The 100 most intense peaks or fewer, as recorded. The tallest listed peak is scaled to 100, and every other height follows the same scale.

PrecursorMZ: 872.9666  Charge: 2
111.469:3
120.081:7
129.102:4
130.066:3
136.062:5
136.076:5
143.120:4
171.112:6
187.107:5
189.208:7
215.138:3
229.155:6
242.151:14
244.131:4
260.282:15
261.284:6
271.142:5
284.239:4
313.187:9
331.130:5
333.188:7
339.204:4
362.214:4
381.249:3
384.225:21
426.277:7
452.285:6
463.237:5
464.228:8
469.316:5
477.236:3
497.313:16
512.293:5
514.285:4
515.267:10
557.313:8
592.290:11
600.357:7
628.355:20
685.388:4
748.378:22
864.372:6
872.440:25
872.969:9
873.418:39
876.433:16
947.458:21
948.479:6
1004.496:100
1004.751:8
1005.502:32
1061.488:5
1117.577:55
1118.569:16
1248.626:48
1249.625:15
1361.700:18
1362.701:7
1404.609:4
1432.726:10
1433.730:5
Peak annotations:
333.19  y3+ +GTR
464.23  y4+ +M
592.29  y5+ +Q
748.38  y7+ +GV
876.43  y8+ +Q
947.46  y9+ +A
1004.50  y10+ +G
1117.58  y11+ +L
1248.63  y12+ +M
1361.70  y13+ +L
1432.73  y14+ +A
171.11  b2+ +GL
242.15  b3+ +A
313.19  b4+ +A
384.23  b5+ +A
497.31  b6+ +L
628.36  b7+ +M
143.12  a2+
469.32  a6+
600.36  a7+
872.97  precursor++
1005.50  y10+ isotope
1249.63  y12+ isotope
1362.70  y13+ isotope
1433.73  y14+ isotope
Proposed peptide: GLAAALMLGAQGVQMGTR (0.99)
Mods: none; Calculated monoisotopic mass: 1743.9124 Da; Precursor mass error: +3.6 ppm; Matched intensity: 65%; Backbone bonds with an ion: 13 of 17; Order taken from the database: G1-L2, G12-V13, G16-R18

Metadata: Digested with trypsin. MS instrument: Orbitrap Exploris 480 | fragmentation: HCD.